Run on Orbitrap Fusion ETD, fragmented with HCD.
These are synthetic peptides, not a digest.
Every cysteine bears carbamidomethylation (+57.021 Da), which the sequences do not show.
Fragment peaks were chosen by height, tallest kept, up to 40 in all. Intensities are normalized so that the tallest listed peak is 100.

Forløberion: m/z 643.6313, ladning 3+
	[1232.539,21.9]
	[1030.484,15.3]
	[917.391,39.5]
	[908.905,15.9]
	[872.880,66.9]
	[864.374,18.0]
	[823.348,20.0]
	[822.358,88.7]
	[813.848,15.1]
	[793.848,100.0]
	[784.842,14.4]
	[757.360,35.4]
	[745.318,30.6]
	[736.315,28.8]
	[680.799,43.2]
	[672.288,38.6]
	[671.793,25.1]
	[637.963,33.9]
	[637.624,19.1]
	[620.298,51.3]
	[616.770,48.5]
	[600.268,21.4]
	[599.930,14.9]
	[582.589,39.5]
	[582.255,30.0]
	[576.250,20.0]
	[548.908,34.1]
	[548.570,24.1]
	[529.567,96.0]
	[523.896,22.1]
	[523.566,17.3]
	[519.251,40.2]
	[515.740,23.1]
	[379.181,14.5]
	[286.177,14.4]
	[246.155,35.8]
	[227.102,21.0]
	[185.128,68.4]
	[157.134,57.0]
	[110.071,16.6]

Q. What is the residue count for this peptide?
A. 18 residues long.

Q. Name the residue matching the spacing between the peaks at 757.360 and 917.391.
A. A difference of 160.031 is observed; it matches cysteine (C) with carbamidomethylation, residue mass 160.031.

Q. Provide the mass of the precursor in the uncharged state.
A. 1927.872 Da, where the mass equals 3 times (m/z − 1.00728).

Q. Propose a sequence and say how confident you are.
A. LATGPEQSDICHTGSEAR
Match confidence: 0.99
Other contenders: none

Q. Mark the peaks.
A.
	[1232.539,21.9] [y11]
	[1030.484,15.3] [y9]
	[917.391,39.5] [y8]
	[908.905,15.9] [?]
	[872.880,66.9] [y16 2+]
	[864.374,18.0] [y16-NH3 2+]
	[823.348,20.0] [?]
	[822.358,88.7] [y15 2+]
	[813.848,15.1] [y15-NH3 2+]
	[793.848,100.0] [y14 2+]
	[784.842,14.4] [y14-H2O 2+]
	[757.360,35.4] [y7]
	[745.318,30.6] [y13 2+]
	[736.315,28.8] [y13-H2O 2+]
	[680.799,43.2] [y12 2+]
	[672.288,38.6] [y12-NH3 2+]
	[671.793,25.1] [y12-H2O 2+]
	[637.963,33.9] [precursor-NH3 3+]
	[637.624,19.1] [precursor-H2O 3+]
	[620.298,51.3] [y6]
	[616.770,48.5] [y11 2+]
	[600.268,21.4] [?]
	[599.930,14.9] [?]
	[582.589,39.5] [y16 3+ iso1]
	[582.255,30.0] [y16 3+]
	[576.250,20.0] [?]
	[548.908,34.1] [y15 3+ iso1]
	[548.570,24.1] [y15 3+]
	[529.567,96.0] [?]
	[523.896,22.1] [?]
	[523.566,17.3] [?]
	[519.251,40.2] [y5]
	[515.740,23.1] [y9 2+]
	[379.181,14.5] [y7 2+]
	[286.177,14.4] [b3]
	[246.155,35.8] [y2]
	[227.102,21.0] [int. PE]
	[185.128,68.4] [b2]
	[157.134,57.0] [a2]
	[110.071,16.6] [Imm-H]